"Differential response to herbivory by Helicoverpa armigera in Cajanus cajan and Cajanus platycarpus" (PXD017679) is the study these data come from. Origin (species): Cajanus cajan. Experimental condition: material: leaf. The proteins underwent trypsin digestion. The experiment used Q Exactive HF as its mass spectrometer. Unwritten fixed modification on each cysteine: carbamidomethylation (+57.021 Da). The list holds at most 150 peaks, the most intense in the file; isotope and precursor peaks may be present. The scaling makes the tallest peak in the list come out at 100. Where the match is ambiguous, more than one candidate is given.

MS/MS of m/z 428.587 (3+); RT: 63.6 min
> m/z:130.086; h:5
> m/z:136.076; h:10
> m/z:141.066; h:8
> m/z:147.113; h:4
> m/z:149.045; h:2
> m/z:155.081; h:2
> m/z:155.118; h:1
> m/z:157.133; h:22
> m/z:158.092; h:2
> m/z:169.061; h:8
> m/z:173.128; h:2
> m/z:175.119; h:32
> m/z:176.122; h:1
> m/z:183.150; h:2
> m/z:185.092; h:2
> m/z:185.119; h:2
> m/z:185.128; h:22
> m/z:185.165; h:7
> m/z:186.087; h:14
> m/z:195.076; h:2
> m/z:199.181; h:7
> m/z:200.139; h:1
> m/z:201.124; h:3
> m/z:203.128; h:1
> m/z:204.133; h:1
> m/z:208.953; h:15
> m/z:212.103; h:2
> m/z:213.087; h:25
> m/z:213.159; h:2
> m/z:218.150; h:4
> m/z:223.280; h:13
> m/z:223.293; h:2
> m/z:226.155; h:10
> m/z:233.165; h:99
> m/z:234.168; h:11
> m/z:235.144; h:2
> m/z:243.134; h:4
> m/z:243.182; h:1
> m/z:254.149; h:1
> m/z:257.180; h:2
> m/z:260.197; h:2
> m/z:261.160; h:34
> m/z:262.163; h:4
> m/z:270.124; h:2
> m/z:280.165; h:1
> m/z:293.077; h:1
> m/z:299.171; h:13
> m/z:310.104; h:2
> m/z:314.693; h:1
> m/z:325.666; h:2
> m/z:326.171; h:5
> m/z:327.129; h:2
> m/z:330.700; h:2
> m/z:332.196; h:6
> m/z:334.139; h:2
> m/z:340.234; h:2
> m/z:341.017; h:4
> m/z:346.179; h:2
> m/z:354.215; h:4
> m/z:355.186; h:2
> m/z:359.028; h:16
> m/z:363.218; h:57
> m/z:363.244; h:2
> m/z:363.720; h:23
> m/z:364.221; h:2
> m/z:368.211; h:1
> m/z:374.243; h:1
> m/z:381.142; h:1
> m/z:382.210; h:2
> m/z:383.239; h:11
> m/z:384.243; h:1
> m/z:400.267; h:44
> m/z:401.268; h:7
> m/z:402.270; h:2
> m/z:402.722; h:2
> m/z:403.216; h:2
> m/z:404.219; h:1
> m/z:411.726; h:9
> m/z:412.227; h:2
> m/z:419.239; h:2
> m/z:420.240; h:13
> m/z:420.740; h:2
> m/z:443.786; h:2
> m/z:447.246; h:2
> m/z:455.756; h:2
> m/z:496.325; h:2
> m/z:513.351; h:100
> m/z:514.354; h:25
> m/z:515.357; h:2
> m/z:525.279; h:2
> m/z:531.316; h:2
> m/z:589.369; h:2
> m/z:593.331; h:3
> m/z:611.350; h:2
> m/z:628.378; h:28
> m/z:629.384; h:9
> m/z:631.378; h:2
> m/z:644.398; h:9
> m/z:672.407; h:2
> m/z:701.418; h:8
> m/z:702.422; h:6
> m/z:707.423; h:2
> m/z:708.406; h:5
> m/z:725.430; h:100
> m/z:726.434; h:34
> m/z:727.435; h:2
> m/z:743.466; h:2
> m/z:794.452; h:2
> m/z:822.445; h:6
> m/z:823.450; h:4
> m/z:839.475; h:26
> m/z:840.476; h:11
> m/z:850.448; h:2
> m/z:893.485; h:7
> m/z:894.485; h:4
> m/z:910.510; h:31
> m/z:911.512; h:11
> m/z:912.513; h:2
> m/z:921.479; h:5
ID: LFLANPDLPKR
Assignment confidence: 99%
Mods: none
Share of listed intensity explained: 81%
Measured neutral mass: 1282.739 Da
Residues whose order the peaks leave open: L1-F2, P9-K10
Ion assignments: y4 (513.351), y6 (725.430), a2 (233.165), y6++ (363.218), y3 (400.267), y6 isotope (726.434), b2 (261.160), y1 (175.119), y8 (910.510), y5 (628.378), y7 (839.475), internal PD (213.087), y4 isotope (514.354), y6++ isotope (363.720), internal LA (185.128), internal LA-CO (157.133), internal AN (186.087), internal LAN (299.171), y7++ (420.240), y3-NH3 (383.239), y7 isotope (840.476), y8 isotope (911.512), a2 isotope (234.168), internal PK (226.155), y7-NH3++ (411.726), y5 isotope (629.384), y3 isotope (401.268), y8-NH3 (893.485), y7-NH3 (822.445), internal FLA (332.196), y6-NH3 (708.406), internal PDL (326.171), y7-NH3 isotope (823.450), b2 isotope (262.163), y6-H2O++ (354.215), y8-NH3 isotope (894.485), y5-NH3 (611.350), y1-NH3 (158.092), internal NP (212.103), y6 2nd isotope (727.435), y7-NH3++ isotope (412.227), internal PD-CO (185.092), internal NPD (327.129), y6-H2O (707.423), y7++ isotope (420.740), y8 2nd isotope (912.513), y4-NH3 (496.325), y6++ 2nd isotope (364.221), y4 2nd isotope (515.357), y4++ (257.180), y8-NH3++ (447.246), y8++ (455.756), y5++ (314.693), b3 (374.243), y1 isotope (176.122), y3-NH3 isotope (384.243)
Looks chimeric with: IVLELAAK (2+, m/z 428.78): y1 (147.113), b2 (213.159), y2 (218.150), y4 (402.270), y5 (531.316), y6 (644.398), y7 (743.466)